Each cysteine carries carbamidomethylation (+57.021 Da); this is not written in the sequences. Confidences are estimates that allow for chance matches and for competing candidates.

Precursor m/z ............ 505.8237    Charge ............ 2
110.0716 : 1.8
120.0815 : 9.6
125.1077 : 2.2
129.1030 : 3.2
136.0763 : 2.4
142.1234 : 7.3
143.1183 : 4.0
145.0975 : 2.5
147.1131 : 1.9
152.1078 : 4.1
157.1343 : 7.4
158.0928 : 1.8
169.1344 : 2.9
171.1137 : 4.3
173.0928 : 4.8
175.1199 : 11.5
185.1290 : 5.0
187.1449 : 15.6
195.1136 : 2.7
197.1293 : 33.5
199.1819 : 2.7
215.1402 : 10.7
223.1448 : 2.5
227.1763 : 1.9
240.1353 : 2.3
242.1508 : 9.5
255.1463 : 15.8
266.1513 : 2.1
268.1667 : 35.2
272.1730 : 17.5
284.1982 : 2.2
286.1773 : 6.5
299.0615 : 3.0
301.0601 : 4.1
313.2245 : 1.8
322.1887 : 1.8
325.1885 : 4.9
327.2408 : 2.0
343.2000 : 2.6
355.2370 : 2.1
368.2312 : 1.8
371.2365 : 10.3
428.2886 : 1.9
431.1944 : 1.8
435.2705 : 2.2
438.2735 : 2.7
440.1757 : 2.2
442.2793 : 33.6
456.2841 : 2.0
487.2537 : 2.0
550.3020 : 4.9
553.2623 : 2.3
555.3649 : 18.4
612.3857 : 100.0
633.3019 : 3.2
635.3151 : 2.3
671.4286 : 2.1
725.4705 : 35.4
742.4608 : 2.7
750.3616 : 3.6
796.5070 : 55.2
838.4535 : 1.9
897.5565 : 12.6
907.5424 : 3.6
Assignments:
175.12	y1
272.17	y2
442.28	y4
555.36	y5
612.39	y6
725.47	y7
796.51	y8
897.56	y9
215.14	b2
286.18	b3
456.28	b5
158.09	y1-NH3
255.15	y2-NH3
197.13	b2-H2O
268.17	b3-H2O
438.27	b5-H2O
187.14	a2
428.29	a5
143.12	internal LG-CO
145.10	internal TA-CO
157.13	internal AL-CO
171.11	internal LG
173.09	internal TA
185.13	internal AL
242.15	internal ALG
284.20	internal LGL
343.20	internal TALG
355.24	internal ALGL
Hits:
- LTALGLAVPR, probability 0.99
PTMs: none
Formula: C46H83N13O12
Error: +4.4 ppm
Protein's organism: Homo sapiens
Precursor neutral mass: 1009.633 Da
Order not shown by the fragments: A7-V8

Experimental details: Origin (species): Homo sapiens. How were the ions fragmented? By HCD.